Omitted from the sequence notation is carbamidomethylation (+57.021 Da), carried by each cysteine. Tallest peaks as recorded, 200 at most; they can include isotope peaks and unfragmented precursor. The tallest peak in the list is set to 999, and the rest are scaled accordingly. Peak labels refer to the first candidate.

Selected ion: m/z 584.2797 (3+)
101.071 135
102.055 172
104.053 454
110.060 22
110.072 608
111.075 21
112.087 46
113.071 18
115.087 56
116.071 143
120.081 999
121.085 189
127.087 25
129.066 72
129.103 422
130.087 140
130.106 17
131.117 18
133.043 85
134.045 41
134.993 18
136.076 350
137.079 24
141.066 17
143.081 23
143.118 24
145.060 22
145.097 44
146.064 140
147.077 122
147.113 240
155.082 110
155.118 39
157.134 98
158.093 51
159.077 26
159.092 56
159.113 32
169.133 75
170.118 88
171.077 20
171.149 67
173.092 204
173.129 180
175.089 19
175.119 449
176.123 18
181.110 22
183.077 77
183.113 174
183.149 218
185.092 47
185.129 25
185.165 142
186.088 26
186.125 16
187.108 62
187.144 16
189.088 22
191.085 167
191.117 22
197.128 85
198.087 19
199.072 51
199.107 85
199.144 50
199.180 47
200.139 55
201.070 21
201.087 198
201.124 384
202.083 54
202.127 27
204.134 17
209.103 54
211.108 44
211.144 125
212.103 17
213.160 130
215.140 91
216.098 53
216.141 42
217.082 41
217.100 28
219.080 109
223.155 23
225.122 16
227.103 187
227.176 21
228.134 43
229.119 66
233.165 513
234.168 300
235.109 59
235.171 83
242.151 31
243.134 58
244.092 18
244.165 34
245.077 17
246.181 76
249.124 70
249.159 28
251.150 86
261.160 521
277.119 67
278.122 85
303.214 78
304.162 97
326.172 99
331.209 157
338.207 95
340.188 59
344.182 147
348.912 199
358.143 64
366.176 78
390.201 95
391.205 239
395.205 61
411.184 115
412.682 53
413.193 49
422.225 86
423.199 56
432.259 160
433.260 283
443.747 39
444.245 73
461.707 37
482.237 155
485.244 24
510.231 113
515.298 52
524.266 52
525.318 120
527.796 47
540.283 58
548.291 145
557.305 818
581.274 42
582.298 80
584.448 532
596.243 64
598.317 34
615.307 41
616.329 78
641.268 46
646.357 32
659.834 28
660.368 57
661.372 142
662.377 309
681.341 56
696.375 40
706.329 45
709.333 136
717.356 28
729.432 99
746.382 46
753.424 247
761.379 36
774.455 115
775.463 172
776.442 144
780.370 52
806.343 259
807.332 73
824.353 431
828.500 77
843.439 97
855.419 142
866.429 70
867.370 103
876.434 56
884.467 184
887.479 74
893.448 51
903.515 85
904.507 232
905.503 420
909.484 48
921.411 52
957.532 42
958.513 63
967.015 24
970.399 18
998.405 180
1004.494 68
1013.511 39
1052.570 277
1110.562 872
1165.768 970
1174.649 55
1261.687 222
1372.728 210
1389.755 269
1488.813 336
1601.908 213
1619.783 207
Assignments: 175.119 [y1 +R], 331.209 [y3 +GV], 557.305 [y5 +PE], 753.424 [y7 +PV], 884.467 [y8 +M], 1013.511 [y9 +E], 1110.562 [y10 +P], 659.834 [y12^2 +AH], 1619.783 [y15 +SVD], 219.080 [b2 +MS], 641.268 [b6], 867.370 [b8 +PE], 998.405 [b9 +M], 158.093 [y1-17], 540.283 [y5-17], 615.307 [y11-18^2], 201.070 [b2-18], 191.085 [a2], 326.172 [VPE internal], 358.143 [PEM internal], 423.199 [VDAH internal], 102.055 [immonium E], 104.053 [immonium M], 110.072 [immonium H], 112.087 [immonium R-17], 111.075 [immonium H 13C], 176.123 [y1 13C]
Top hit: MSVDAHPEMPVPEGVR
How sure: confident
Other candidates: none in contention
PTMs: none; Elemental formula: C74H119N21O24S2; Mass error: -0.3 ppm; Intensity explained: 21%; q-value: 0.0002; Protein match: GPI transamidase component Tta1 (Tb11.01.7400, Q381L0); Organism: Trypanosoma brucei; Residues whose order the peaks leave open: V3-D4, A5-H6, P10-V11, P12-E13, G14-V15

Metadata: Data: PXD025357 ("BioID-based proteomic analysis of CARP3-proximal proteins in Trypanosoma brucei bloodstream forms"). The sample under study is from Trypanosoma brucei. Recorded for this sample: material: cells; time: bloodstream form. Proteins were cut into peptides with trypsin. For these measurements the instrument was Q Exactive. Charge deconvolution was applied to those fragments whose charge was readable.